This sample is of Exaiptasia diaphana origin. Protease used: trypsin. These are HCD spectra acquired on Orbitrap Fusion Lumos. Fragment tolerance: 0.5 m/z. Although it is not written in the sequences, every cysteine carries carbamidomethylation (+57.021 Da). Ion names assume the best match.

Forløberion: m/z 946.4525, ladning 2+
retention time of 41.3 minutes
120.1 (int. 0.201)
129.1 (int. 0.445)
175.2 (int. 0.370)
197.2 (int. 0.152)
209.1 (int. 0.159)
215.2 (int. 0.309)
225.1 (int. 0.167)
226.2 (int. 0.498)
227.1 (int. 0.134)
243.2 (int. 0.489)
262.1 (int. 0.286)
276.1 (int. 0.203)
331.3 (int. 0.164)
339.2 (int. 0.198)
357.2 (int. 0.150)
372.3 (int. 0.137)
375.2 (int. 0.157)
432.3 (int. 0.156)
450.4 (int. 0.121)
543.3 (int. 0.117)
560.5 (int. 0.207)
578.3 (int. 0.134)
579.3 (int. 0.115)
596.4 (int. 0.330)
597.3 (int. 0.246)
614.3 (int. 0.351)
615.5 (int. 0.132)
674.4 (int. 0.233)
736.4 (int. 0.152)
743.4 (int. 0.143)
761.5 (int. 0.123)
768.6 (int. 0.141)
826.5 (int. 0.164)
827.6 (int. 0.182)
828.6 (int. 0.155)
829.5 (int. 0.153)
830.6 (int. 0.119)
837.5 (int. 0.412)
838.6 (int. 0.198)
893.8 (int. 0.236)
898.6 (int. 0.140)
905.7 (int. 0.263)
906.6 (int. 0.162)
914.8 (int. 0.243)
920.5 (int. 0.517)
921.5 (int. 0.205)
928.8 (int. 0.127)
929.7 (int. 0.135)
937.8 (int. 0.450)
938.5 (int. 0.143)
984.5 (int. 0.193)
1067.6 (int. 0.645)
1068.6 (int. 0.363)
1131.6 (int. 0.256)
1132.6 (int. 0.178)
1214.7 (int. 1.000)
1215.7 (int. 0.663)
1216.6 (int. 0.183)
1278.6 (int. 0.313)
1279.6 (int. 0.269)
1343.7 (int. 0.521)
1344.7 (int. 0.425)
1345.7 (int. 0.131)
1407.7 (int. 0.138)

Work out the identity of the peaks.
243.2: b2 | 937.8: precursor-H2O^2 | 837.5: y7 | 175.2: y1 | 614.3: b5 | 596.4: b5-H2O | 1278.6: y10 | 215.2: a2 | 1279.6: y10 isotope | 1131.6: y9 | 674.4: y6 | 560.5: y5 | 120.1: immonium F | 339.2: b3-H2O | 838.6: y7 isotope | 984.5: y8 | 1132.6: y9 isotope | 225.1: b2-H2O | 432.3: y4 | 357.2: b3 | 743.4: b6-H2O | 768.6: y12^2 | 1407.7: y11 | 615.5: b5 isotope | 761.5: b6 | 543.3: y5-NH3

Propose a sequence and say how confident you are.
ELNKEFFM[Oxidation]YNQSVAR
Estimated probability: 99%

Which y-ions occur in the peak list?
y1, y4, y5, y6, y7, y8, y9, y10, y11 and y12.

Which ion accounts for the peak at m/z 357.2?
The peak at m/z 357.2 comes from b3, that is, the first 3 residues (ELN), charge 1+.

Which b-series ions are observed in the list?
b2, b3, b5 and b6.

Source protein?
Uncharacterized protein (A0A913X0D8), residues 409 to 423 (not unique: other genes encoding it, 1).